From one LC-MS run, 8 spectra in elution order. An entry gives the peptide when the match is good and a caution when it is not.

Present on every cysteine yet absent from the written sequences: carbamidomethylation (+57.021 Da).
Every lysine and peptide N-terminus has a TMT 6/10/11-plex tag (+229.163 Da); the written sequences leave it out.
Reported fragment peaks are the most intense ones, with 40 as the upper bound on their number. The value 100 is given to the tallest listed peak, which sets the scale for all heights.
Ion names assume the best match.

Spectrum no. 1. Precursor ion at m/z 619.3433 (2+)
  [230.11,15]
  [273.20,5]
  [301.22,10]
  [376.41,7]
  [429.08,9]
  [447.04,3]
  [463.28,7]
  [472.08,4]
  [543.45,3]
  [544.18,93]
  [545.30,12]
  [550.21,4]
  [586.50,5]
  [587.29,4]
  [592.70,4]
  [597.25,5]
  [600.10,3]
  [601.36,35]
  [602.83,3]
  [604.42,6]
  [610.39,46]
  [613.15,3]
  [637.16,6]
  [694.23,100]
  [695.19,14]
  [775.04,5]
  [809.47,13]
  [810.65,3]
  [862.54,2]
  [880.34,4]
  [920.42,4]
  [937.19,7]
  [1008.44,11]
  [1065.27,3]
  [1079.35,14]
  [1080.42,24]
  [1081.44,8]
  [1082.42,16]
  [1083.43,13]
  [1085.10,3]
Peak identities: y1 376.41, y2 463.28, y3 550.21, y4 637.16, y5 694.23, y6 809.47, y7 937.19, b1 301.22, b2 429.08, b3 544.18, b4 601.36, b7 862.54, y7-NH3 920.42, a1 273.20, p-H2O²⁺ 610.39, b3 M+1 545.30, y5 M+1 695.19, y6 M+1 810.65
Putative peptide: AQN(deam)GSSSK
Conf.: 0.98
Order taken from the database: none

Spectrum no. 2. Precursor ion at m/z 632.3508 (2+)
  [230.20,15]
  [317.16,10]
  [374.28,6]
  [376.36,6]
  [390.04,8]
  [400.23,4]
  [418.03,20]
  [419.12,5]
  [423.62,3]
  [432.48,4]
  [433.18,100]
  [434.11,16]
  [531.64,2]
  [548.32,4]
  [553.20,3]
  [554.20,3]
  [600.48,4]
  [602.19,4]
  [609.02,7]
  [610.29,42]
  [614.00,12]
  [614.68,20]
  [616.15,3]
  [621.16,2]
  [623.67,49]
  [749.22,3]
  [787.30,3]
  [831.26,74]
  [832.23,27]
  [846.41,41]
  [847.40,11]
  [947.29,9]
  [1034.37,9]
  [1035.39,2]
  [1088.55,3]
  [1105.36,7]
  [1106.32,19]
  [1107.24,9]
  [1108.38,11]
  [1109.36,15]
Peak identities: y1 376.36, y2 433.18, y3 548.32, y5 749.22, y6 846.41, y6²⁺ 423.62, y7 947.29, b1 317.16, b2 418.03, b4 602.19, b6 831.26, b2-H2O 400.23, a2 390.04, p-H2O²⁺ 623.67, b2 M+1 419.12, y2 M+1 434.11, b6 M+1 832.23, y6 M+1 847.40
Putative peptide: STPSNN(deam)GK
Conf.: 0.99
Order taken from the database: none

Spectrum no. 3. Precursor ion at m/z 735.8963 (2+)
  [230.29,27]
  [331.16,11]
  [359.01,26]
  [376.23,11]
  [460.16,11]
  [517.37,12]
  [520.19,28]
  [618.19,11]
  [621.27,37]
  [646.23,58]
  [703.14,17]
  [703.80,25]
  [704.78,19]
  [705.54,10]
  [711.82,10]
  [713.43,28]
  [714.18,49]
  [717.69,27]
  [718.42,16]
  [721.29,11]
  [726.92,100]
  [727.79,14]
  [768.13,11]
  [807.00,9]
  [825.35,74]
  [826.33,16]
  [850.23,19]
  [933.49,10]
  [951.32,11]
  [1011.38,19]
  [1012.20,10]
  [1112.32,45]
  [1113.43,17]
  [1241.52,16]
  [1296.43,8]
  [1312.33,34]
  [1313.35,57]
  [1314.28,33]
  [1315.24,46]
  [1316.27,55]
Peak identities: y1 376.23, y3 520.19, y4 621.27, y6 825.35, y8 1011.38, y9 1112.32, b1 359.01, b2 460.16, b4 646.23, b5 703.14, b6 850.23, b7 951.32, a1 331.16, a4 618.19, p-H2O²⁺ 726.92, y6 M+1 826.33, y8 M+1 1012.20, y9 M+1 1113.43
Putative peptide: ETGEGFTGSK
Conf.: 0.99
Protein match: NHS-like protein 2 (Nhsl2, B1AXH1)
Order taken from the database: G3-E4, G8-S9

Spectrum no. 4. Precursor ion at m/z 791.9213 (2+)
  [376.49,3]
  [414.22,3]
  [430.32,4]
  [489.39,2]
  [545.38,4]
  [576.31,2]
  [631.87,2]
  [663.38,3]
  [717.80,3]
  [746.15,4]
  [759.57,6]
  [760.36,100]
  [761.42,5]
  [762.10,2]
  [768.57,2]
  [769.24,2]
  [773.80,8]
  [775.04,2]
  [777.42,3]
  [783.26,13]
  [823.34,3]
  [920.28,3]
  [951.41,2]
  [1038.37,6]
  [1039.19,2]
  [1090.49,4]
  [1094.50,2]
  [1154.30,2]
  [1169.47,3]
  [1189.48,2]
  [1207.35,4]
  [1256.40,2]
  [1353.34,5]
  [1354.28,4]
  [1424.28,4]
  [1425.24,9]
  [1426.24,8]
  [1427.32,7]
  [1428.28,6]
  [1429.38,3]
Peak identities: y2 489.39, y3 576.31, y4 663.38, y5 823.34, y6 951.41, y7 1038.37, y8 1169.47, b2 414.22, b3 545.38, b5 760.36, b6 920.28, b8 1094.50, b9 1207.35, b9-H2O 1189.48, b5 M+1 761.42, y7 M+1 1039.19
Putative peptide: PSMSQCSSLK
Conf.: 0.99
Order taken from the database: P1-S2

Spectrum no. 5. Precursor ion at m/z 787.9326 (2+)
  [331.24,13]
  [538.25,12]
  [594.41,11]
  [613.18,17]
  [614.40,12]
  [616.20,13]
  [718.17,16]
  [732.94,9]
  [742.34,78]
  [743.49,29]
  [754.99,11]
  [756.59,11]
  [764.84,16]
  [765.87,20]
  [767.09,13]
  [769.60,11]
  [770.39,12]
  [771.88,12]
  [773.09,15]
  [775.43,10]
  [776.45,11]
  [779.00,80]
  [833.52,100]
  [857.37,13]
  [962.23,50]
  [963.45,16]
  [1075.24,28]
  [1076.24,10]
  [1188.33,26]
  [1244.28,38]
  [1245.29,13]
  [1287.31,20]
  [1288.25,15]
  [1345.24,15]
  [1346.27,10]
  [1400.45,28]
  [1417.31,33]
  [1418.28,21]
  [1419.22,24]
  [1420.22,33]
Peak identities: y5 613.18, y6 742.34, y7 857.37, y11 1244.28, b1 331.24, b5 718.17, b7 962.23, b8 1075.24, b9 1188.33, b10 1287.31, b11 1400.45, p-H2O²⁺ 779.00, y6 M+1 743.49, b8 M+1 1076.24, y11 M+1 1245.29, b10 M+1 1288.25
Putative peptide: TSGNQ(deam)DEILVIR
Conf.: 0.80
Also possible: TSGN(deam)QDEILVIR, probability 0.20

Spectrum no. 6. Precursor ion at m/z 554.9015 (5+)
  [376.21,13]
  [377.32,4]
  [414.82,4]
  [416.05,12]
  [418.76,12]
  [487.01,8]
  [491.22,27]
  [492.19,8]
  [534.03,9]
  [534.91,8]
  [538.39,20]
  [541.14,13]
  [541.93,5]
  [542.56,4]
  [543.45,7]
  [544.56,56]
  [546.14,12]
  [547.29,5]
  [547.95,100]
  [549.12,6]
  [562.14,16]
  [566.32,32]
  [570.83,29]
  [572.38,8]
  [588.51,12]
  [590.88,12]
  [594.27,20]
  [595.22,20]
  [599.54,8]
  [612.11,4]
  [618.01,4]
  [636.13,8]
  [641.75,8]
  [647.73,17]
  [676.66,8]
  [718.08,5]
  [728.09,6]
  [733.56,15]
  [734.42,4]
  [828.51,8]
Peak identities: y1 376.21, y2 491.22, y15³⁺ 594.27, b3 572.38, a3 or y8²⁺ 544.56, y4 or y19³⁺ 733.56, y1 M+1 377.32, y2 M+1 492.19
Putative peptide: QTIGNSCGTIGLIHAVANNQDK at M+1
Conf.: 0.70

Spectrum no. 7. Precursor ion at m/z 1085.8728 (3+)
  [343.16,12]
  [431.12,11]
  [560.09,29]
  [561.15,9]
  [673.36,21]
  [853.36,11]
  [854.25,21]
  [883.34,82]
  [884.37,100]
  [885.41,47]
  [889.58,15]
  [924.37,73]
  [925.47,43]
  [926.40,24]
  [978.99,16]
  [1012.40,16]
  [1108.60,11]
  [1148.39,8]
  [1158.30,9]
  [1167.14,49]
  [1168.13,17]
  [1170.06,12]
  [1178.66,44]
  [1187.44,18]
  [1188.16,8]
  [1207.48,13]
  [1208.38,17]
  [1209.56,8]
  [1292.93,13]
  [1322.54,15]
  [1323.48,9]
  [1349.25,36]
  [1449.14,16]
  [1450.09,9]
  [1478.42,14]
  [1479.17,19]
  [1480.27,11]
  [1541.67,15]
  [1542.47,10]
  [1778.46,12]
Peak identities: y3 431.12, y4 560.09, y5 673.36, y7 883.34, y15²⁺ 889.58, b1 343.16, b6 853.36, b7 924.37, b9 1108.60, b10 1207.48, b11 1322.54, b21²⁺ 1187.44, b27²⁺ 1541.67, y4 M+1 561.15, b7 M+1 925.47, b11 M+1 1323.48
Putative peptide: LPPSTQAPSVN(deam)GVCTDTDSSQPLLEQQR
Conf.: 0.80
Also possible: LPPSTQAPSVNGVCTDTDSSQ(deam)PLLEQQR, probability 0.05
Protein match: Spectrin beta chain (Sptbn2, Q68FG2)

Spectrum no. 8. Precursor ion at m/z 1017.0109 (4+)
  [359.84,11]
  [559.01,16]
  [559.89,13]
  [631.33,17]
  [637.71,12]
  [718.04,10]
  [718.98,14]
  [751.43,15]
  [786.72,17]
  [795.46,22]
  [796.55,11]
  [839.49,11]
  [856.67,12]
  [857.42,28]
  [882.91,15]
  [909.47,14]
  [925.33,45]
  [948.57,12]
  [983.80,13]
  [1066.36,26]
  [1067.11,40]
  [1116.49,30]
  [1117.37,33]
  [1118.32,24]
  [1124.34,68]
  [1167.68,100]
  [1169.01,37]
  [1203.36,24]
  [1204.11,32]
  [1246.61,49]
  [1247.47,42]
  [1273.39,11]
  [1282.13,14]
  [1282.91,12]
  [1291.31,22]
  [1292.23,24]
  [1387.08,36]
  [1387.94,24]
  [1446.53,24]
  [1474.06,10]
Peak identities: y4 631.33, y5 718.04, y5²⁺ 359.84, y12²⁺ 795.46, y18²⁺ 1066.36, y19²⁺ 1124.34, y20²⁺ 1167.68, y21²⁺ 1203.36, y22²⁺ 1246.61, y23²⁺ 1282.13, y25²⁺ 1387.08, y25³⁺ 925.33, y27²⁺ 1474.06, b8 1117.37, b9 1204.11, b10 1291.31, b12²⁺ 751.43, b16²⁺ 909.47, b26²⁺ 1446.53, a3 or b8²⁺ 559.01, y7 or y26-NH3³⁺ 948.57, b8 M+1 1118.32
Putative peptide: EDLESTNVSSPLASASDPAAESSPYRPQMVSPASK at M+1
Conf.: 0.99
Protein match: Protein TMED8 (Tmed8, Q3UHI4)
Order taken from the database: E1-V8, P11-L12, P18-S23, P24-R26, P27-V30, P32-K35

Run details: The study's record names Homo sapiens and Mus musculus. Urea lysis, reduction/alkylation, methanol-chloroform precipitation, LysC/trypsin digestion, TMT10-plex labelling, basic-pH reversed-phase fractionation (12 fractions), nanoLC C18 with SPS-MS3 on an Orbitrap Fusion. The sample: material: hippocampus; tmt channels: Ubqln2 knockout and wild type littermates mixed; method: TMT10-plex SPS-MS3, Orbitrap Fusion; fraction: 11. The protein sample was treated with trypsin for digestion. The peptide ions were fragmented by CID. Fragment tolerance: 0.5 m/z.